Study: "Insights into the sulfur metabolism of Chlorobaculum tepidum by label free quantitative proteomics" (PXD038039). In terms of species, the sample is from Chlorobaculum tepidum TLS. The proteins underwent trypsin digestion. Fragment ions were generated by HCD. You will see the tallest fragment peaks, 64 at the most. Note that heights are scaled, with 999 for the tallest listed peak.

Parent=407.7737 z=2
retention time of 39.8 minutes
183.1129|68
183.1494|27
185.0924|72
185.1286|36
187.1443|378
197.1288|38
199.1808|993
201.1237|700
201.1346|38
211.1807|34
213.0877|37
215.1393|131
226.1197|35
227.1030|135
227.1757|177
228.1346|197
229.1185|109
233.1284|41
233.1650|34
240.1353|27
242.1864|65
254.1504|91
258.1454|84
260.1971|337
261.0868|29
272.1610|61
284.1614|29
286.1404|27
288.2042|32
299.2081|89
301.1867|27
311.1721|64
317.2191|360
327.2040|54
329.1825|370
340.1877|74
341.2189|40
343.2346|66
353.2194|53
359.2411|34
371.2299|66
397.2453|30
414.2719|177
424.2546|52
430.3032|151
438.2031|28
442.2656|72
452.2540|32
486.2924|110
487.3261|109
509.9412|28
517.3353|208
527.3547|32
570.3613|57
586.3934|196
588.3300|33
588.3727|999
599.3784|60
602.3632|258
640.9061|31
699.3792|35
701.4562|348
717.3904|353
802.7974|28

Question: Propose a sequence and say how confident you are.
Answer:
1. LLASLGIK (secure, 99%)

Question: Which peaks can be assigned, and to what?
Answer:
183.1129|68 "internal SL-H2O"
183.1494|27 "n/a"
185.0924|72 "n/a"
185.1286|36 "internal LA"
187.1443|378 "n/a"
197.1288|38 "n/a"
199.1808|993 "a2"
201.1237|700 "internal SL"
201.1346|38 "n/a"
211.1807|34 "n/a"
213.0877|37 "n/a"
215.1393|131 "n/a"
226.1197|35 "n/a"
227.1030|135 "n/a"
227.1757|177 "b2"
228.1346|197 "n/a"
229.1185|109 "n/a"
233.1284|41 "n/a"
233.1650|34 "n/a"
240.1353|27 "internal SLG-H2O"
242.1864|65 "y2-H2O"
254.1504|91 "internal LAS-H2O"
258.1454|84 "internal SLG"
260.1971|337 "y2"
261.0868|29 "n/a"
272.1610|61 "internal LAS"
284.1614|29 "n/a"
286.1404|27 "n/a"
288.2042|32 "n/a"
299.2081|89 "y3-H2O"
301.1867|27 "n/a"
311.1721|64 "n/a"
317.2191|360 "y3"
327.2040|54 "n/a"
329.1825|370 "internal ASLG"
340.1877|74 "n/a"
341.2189|40 "n/a"
343.2346|66 "n/a"
353.2194|53 "n/a"
359.2411|34 "n/a"
371.2299|66 "internal SLGI"
397.2453|30 "n/a"
414.2719|177 "n/a"
424.2546|52 "n/a"
430.3032|151 "y4"
438.2031|28 "n/a"
442.2656|72 "n/a"
452.2540|32 "n/a"
486.2924|110 "n/a"
487.3261|109 "n/a"
509.9412|28 "n/a"
517.3353|208 "y5"
527.3547|32 "n/a"
570.3613|57 "y6-H2O"
586.3934|196 "n/a"
588.3300|33 "n/a"
588.3727|999 "y6"
599.3784|60 "n/a"
602.3632|258 "n/a"
640.9061|31 "n/a"
699.3792|35 "n/a"
701.4562|348 "y7"
717.3904|353 "n/a"
802.7974|28 "n/a"